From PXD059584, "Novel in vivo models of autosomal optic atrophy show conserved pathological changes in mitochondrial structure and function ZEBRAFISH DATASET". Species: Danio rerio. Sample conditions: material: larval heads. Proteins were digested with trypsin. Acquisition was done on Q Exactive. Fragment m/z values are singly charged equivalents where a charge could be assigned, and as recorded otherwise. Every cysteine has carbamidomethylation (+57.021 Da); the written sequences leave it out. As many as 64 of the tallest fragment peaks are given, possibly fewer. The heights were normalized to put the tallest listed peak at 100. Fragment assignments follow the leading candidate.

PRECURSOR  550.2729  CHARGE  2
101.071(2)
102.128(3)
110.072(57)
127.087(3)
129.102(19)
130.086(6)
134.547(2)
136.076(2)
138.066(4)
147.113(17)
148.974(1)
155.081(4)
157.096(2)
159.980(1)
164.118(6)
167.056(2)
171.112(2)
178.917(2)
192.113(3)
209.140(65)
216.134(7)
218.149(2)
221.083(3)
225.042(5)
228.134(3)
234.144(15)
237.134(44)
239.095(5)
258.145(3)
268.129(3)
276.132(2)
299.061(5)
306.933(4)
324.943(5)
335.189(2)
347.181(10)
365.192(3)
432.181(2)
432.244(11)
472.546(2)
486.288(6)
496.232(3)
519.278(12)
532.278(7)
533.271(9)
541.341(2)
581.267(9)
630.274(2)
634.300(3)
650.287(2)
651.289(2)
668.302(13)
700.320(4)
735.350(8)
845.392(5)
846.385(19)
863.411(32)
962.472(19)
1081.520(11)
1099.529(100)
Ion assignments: 147.113 [y1 +K], 234.144 [y2 +S], 335.189 [y3 +T], 432.244 [y4 +P], 519.278 [y5 +S], 634.300 [y6 +D], 735.350 [y7 +T], 863.411 [y8 +Q], 962.472 [y9 +V], 237.134 [b2 +HV], 365.192 [b3 +Q], 581.267 [b5 +TD], 668.302 [b6 +S], 129.102 [y1-H2O], 130.086 [y1-NH3], 216.134 [y2-H2O], 845.392 [y8-H2O], 846.385 [y8-NH3], 347.181 [b3-H2O], 650.287 [b6-H2O], 209.140 [a2], 1099.529 [prec], 228.134 [int. VQ], 101.071 [imm. Q], 110.072 [imm. H]
Candidate peptides: {"HVQTDSPTSK": 0.99}
Modified residues: none
Formula: C45H74N14O18
Precursor error: +0.6 ppm
Explained intensity: 79%
Backbone bonds with an ion: 9 of 9
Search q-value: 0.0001
Taxon: Danio rerio
Measured neutral mass: 1098.531 Da
Order not fixed by the main ion series: none